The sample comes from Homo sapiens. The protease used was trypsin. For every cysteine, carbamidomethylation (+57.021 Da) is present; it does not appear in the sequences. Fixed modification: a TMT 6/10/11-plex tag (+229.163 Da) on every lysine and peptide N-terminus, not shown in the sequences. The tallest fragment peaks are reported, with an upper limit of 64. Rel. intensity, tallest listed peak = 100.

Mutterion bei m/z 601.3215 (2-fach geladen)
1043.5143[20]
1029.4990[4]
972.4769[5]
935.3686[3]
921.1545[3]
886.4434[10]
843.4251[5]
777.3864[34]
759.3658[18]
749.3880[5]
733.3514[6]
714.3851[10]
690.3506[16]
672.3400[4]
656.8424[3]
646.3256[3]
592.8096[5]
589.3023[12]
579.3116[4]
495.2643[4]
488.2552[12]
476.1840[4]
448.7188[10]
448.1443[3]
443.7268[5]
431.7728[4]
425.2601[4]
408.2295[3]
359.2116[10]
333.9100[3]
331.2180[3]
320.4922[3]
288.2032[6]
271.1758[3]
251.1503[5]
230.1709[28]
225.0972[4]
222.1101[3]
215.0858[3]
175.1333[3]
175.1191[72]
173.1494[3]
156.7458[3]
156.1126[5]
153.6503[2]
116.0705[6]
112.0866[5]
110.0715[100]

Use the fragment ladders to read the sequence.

The precursor ion (m/z 601.3215, charge 2+) has a neutral mass of 1200.628 Da.

y ladder from the C-terminus, baseline water + proton = 19.018:
y1 175.1191: +156.1013 = R
y2 288.2032: +113.0841 = L/I
y3 425.2601: +137.0569 = H
y 714.3851: +289.1250 = a gap, not read here
y 843.4251: +129.0400 = E
MH+ exceeds the last y ion by 358.21, corresponding to E with the terminal +229.16

With a proton (1.007) as the starting point, the b ladder from the N-terminus reads:
b1 359.2116: +358.2043 = E with the terminal +229.16
b2 488.2552: +129.0436 = E
b3 589.3023: +101.0471 = T
b4 690.3506: +101.0483 = T
b5 777.3864: +87.0358 = S
The last b ion falls 406.24 short of MH+ minus water, which corresponds to a gap, not read here

Peptide match EETTSHLR; calc. mass 1200.630 Da. These steps cannot tell L from I.

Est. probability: 99%
Annotated peaks: 175.1191 is y1, 288.2032 is y2, 425.2601 is y3, 714.3851 is y6, 843.4251 is y7, 359.2116 is b1, 488.2552 is b2, 589.3023 is b3, 690.3506 is b4, 777.3864 is b5, 271.1758 is y2-NH3, 408.2295 is y3-NH3, 495.2643 is y4-NH3, 672.3400 is b4-H2O, 759.3658 is b5-H2O, 448.7188 is b6-H2O^2+, 331.2180 is a1, 749.3880 is a5, 592.8096 is prec-NH3^2+, 225.0972 is internal-SH, 251.1503 is internal-HL, 110.0715 is Imm-H, 112.0866 is Imm-R-NH3, 230.1709 is tag ion